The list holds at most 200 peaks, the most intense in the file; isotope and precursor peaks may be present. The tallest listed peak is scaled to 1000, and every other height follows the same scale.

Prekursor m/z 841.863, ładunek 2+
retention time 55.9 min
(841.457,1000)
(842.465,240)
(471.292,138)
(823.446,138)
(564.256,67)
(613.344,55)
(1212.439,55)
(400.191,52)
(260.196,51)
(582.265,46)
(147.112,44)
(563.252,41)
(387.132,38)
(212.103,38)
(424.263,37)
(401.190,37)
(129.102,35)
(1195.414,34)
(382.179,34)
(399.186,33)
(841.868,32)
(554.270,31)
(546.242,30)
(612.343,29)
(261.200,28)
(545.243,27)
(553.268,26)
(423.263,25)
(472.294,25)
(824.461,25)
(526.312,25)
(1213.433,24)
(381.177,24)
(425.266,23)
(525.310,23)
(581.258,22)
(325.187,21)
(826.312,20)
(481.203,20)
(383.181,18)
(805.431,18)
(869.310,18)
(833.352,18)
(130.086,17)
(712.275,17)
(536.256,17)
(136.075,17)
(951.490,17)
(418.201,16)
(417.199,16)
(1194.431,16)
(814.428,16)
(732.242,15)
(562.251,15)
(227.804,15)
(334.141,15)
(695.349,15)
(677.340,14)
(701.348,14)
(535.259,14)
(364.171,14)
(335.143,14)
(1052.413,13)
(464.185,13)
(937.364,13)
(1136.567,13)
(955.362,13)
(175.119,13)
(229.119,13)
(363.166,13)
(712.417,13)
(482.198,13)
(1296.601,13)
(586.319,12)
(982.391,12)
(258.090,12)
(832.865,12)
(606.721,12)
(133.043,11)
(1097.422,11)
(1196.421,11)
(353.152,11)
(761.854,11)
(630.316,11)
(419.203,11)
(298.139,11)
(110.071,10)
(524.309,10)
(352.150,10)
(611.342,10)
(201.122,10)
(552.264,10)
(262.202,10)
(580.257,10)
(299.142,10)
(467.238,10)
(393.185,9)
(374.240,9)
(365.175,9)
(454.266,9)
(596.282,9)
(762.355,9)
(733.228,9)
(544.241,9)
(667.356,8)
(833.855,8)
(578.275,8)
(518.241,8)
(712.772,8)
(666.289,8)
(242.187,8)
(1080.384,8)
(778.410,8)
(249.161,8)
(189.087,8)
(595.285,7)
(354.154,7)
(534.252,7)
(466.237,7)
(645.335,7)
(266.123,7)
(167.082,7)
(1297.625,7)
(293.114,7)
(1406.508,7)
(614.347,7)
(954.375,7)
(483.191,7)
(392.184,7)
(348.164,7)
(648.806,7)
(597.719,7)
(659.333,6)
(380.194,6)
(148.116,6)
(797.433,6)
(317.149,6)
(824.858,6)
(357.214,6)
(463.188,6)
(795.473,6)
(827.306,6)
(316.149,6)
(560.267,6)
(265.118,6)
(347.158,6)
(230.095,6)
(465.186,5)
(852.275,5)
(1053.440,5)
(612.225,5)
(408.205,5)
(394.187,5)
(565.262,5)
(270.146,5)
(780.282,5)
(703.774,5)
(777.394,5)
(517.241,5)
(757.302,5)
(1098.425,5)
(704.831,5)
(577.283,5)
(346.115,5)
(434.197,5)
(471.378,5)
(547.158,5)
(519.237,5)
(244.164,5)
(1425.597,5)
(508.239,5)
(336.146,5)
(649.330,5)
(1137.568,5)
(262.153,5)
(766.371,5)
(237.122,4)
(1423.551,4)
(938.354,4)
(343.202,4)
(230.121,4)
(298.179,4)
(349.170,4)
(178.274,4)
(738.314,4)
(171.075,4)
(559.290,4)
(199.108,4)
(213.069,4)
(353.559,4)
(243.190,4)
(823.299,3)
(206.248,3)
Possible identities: {"C[+57.0215]PEC[+57.0215]GQHLDDPNLK": 0.99}
PTMs: carbamidomethylation on C1 and carbamidomethylation on C4 | Matched intensity: 24% | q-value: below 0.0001 | Taxon: Mus musculus | Neutral mass: 1681.711 Da | Residues whose order the peaks leave open: G5-Q6
Interpreted peaks: 147.112 y1; 260.196 y2; 374.240 y3; 471.292 y4; 586.319 y5; 701.348 y6; 814.428 y7; 951.490 y8; 1136.567 y10; 1296.601 y11; 648.806 y11++; 761.854 y13++; 258.090 b2; 387.132 b3; 547.158 b4; 732.242 b6; 869.310 b7; 982.391 b8; 1097.422 b9; 1212.439 b10; 606.721 b10++; 1423.551 b12; 712.275 b12++; 129.102 y1-H2O; 130.086 y1-NH3; 242.187 y2-H2O; 357.214 y3-NH3; 454.266 y4-NH3; 467.238 y8-H2O++; 560.267 y10-NH3++; 852.275 b7-NH3; 1080.384 b9-NH3; 1194.431 b10-H2O; 1195.414 b10-NH3; 597.719 b10-H2O++; 1406.508 b12-NH3; 133.043 a1; 230.095 a2; 832.865 prec-H2O++; 833.352 prec-NH3++; 841.868 prec++; 325.187 int PNL; 346.115 int C[+57.0215]GQ; 481.203 int HLDD; 110.071 imm. H; 148.116 y1 13C; 472.294 y4 13C; 712.772 b12++ 13C; 762.355 y13++ 13C; 833.855 prec-NH3++ 13C; 1098.425 b9 13C; 1137.568 y10 13C; 1196.421 b10-NH3 13C; 1213.433 b10 13C

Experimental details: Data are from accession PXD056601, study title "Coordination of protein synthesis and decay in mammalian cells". The biological source of the sample is Mus musculus. The digesting enzyme was trypsin. Acquired on Orbitrap Exploris 480 with HCD.